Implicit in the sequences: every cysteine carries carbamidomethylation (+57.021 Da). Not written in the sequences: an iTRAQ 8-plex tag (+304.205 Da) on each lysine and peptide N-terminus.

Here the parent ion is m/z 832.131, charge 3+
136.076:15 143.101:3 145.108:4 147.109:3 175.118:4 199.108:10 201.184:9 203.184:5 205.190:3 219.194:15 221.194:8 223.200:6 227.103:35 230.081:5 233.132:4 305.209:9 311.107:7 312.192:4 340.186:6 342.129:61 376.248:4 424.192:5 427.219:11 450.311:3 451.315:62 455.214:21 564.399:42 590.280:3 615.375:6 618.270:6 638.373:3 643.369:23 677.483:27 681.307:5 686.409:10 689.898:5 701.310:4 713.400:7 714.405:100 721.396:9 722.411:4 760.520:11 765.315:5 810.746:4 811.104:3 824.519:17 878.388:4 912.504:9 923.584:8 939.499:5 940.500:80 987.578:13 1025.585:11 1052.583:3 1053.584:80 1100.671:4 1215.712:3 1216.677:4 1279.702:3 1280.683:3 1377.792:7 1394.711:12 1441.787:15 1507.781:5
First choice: AN(-nh3)GLAPEIPEDLYM(ox)LIK, 70%
Precursor neutral mass: 2493.371 Da
Fragment matches: 136.08 -> imm Y | 199.11 -> int(PE-CO) | 227.10 -> int(PE) | 305.21 -> cleaved tag | 311.11 -> int(YM(ox)) | 340.19 -> int(PEI) | 342.13 -> int(PED) | 376.25 -> b1 | 451.32 -> y1 | 455.21 -> int(IPED) | 564.40 -> y2 | 615.38 -> a4 | 618.27 -> int(PEDLY) | 643.37 -> b4 | 677.48 -> y3 | 681.31 -> int(PEIPED) | 686.41 -> a5 | 714.41 -> b5 | 721.40 -> y9^2+ | 760.52 -> y4-CH4SO | 824.52 -> y4 | 912.50 -> a7 | 923.58 -> y5-CH4SO | 940.50 -> b7 | 987.58 -> y5 | 1025.59 -> a8 | 1053.58 -> b8 | 1100.67 -> y6 | 1377.79 -> y9-CH4SO | 1394.71 -> b11 | 1441.79 -> y9 | 1507.78 -> b12

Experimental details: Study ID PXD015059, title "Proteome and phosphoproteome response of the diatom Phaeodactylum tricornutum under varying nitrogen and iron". Organism: Phaeodactylum tricornutum. The protease used was trypsin. The spectra were recorded on LTQ Orbitrap Velos.